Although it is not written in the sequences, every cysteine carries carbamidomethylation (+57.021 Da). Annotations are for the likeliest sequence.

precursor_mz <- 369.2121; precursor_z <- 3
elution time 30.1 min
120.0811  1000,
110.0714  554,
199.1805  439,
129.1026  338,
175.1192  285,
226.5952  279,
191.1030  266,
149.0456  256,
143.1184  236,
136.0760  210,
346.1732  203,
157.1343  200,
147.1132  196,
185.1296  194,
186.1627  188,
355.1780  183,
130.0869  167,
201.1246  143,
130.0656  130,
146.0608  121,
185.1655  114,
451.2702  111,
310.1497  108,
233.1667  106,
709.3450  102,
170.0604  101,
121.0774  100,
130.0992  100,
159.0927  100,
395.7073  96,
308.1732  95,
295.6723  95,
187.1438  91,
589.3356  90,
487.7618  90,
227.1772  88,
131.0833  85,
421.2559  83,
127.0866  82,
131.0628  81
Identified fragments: 110.0714 -> Imm-H, 199.1805 -> a2, 191.1030 -> y2, 346.1732 -> y6-18^2, 355.1780 -> y6^2, 310.1497 -> y3-18, 709.3450 -> y6, 395.7073 -> y7-18^2, 308.1732 -> internal-AVH, 487.7618 -> y9-18^2, 227.1772 -> b2, 421.2559 -> internal-LAVH
Best match: LLAVHIMHTA - 40%

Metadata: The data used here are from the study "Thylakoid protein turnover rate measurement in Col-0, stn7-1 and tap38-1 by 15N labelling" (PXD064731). This sample is of Arabidopsis thaliana origin. Conditions of this sample: strain: Col-0; genotype: wild type; treatment: 15N metabolic labelling. The protease here was trypsin. Spectra from Orbitrap Exploris 240, fragmentation method HCD.